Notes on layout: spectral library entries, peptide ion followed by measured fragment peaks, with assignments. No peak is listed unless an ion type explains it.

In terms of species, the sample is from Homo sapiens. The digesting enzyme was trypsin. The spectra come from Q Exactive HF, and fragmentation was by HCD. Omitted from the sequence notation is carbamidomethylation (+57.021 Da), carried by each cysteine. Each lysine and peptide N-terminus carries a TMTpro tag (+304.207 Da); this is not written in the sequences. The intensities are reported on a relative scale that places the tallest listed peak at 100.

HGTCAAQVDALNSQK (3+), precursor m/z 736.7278
- 101.071 | 14 = immonium Q
- 200.103 | 6 = internal-AQ
- 202.083 | 5 = internal-NS
- 228.134 | 7 = internal-QV
- 286.140 | 5 = internal-VDA
- 300.675 | 6 = b3^2+
- 305.215 | 11 = whole tag
- 343.162 | 7 = internal-QVD
- 371.685 | 9 = b4-H2O^2+
- 380.690 | 34 = b4^2+
- 407.204 | 5 = b5-H2O^2+
- 414.199 | 5 = internal-AQVD
- 414.279 | 5 = a1
- 416.209 | 63 = b5^2+
- 442.274 | 21 = b1
- 451.321 | 65 = y1
- 451.728 | 63 = b6^2+
- 499.296 | 7 = b2
- 506.752 | 5 = b7-H2O^2+
- 515.757 | 100 = b7^2+
- 562.353 | 13 = y2-NH3
- 565.292 | 19 = b8^2+
- 579.380 | 26 = y2
- 600.343 | 15 = b3
- 614.293 | 13 = b9-NH3^2+
- 622.805 | 80 = b9^2+
- 648.402 | 4 = y3-H2O
- 649.813 | 4 = b10-NH3^2+
- 658.324 | 16 = b10^2+
- 666.412 | 51 = y3
- 760.374 | 11 = b4
- 762.444 | 5 = y4-H2O
- 763.429 | 23 = y4-NH3
- 780.455 | 53 = y4
- 803.417 | 5 = a5
- 831.411 | 21 = b5
- 874.456 | 4 = a6
- 876.516 | 5 = y5-NH3
- 893.539 | 14 = y5
- 902.450 | 39 = b6
- 947.551 | 4 = y6-NH3
- 964.577 | 8 = y6
- 1030.509 | 14 = b7
- 1062.580 | 8 = y7-NH3
- 1079.604 | 13 = y7
- 1129.577 | 4 = b8
- 1178.670 | 4 = y8
- 1244.604 | 8 = b9
Match probability: 99%

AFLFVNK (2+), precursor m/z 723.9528
- 120.081 | 7 = immonium F
- 233.166 | 4 = internal-FL-CO
- 261.160 | 7 = internal-FL
- 305.215 | 52 = whole tag
- 348.257 | 31 = a1
- 376.252 | 100 = b1
- 408.228 | 5 = internal-FLF
- 451.321 | 58 = y1
- 495.325 | 17 = a2
- 507.297 | 4 = internal-FLFV
- 523.321 | 87 = b2
- 565.364 | 73 = y2
- 608.410 | 17 = a3
- 636.405 | 86 = b3
- 664.433 | 46 = y3
- 715.438 | 5 = parent-NH3^2+
- 755.479 | 16 = a4
- 783.474 | 79 = b4
- 811.502 | 46 = y4
- 854.547 | 6 = a5
- 882.543 | 45 = b5
- 924.587 | 20 = y5
- 996.585 | 18 = b6
- 1071.655 | 21 = y6
Match probability: 99%